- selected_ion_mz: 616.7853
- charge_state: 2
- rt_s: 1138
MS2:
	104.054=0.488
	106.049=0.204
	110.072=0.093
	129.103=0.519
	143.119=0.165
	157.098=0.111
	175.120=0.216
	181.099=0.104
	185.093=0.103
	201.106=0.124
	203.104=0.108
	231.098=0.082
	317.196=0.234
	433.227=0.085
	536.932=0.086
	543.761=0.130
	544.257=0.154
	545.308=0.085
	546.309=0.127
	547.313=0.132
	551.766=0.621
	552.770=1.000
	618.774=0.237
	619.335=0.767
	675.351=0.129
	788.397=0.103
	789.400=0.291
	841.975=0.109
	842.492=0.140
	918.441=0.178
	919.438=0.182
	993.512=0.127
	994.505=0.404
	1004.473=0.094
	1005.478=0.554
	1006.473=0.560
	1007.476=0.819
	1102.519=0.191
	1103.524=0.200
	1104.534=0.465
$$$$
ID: MPSENELDAAR
Conf.: fairly high
PTMs: none
Calculated mass: 1231.5503 Da
Mass error: +4.7 ppm
Protein match: NAD(P)H dehydrogenase (quinone) (C3Y92_00660, A0A4P6HL79)
Position in protein: 178-188
Observed mass: 1231.556 Da
Fragment matches: 175.120 [y1], 317.196 [y3], 545.308 [y5], 788.397 [y7], 1004.473 [y9], 201.106 [a2], 104.054 [M immonium]

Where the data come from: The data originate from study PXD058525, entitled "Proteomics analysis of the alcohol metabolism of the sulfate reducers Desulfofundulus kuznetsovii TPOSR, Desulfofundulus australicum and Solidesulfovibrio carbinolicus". Conditions of this sample: material: cells; genotype: wild type; treatment: electron donor: methanol; dose: 20 mM; medium: sulfate basal medium with cobalt and vitamin B12; time: mid-exponential phase. The proteins were cleaved with trypsin. How were the spectra acquired? On Orbitrap Exploris 480, using HCD.